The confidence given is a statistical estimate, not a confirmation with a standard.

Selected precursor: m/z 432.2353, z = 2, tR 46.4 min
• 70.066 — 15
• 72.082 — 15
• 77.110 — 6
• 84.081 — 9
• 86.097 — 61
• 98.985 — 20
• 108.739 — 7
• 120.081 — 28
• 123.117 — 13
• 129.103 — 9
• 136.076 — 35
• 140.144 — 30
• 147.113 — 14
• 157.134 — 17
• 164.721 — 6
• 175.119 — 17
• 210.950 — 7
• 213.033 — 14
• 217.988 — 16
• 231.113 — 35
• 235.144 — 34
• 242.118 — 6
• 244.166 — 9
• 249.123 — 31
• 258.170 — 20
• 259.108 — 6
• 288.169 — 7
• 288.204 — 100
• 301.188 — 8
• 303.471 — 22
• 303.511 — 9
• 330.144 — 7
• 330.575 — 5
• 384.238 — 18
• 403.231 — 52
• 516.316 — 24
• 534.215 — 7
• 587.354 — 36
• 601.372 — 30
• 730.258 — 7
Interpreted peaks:
imm L/I: 86.097
imm F: 120.081
y1: 175.119
a2: 249.123
b2-H2O: 259.108
y2: 288.204
b3-H2O: 330.144
y3: 403.231
y4: 516.316
y5: 587.354
Peptide matches:
- EFAIDIR	0.99
Modifications: none | Elemental formula: C39H62N10O12 | Theoretical neutral mass: 862.4549 Da | Precursor mass error: +1.4 ppm | Intensity explained: 44% | Bond coverage: 5 of 6 | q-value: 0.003 | Protein match: UDP-glucose:glycoprotein glucosyltransferase (Uggt, Q09332) | Position in protein: 437-443 | Organism: Drosophila melanogaster | Measured neutral mass: 862.456 Da | Residues the ladder does not order: E1-F2

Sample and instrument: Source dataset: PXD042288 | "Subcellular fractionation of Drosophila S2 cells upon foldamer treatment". The sample derives from Drosophila melanogaster. The sample: material: cultured cells; medium: Schneider's Drosophila medium; time: 48 h. The digestion used trypsin. Instrument: Q Exactive HF; fragmentation: HCD.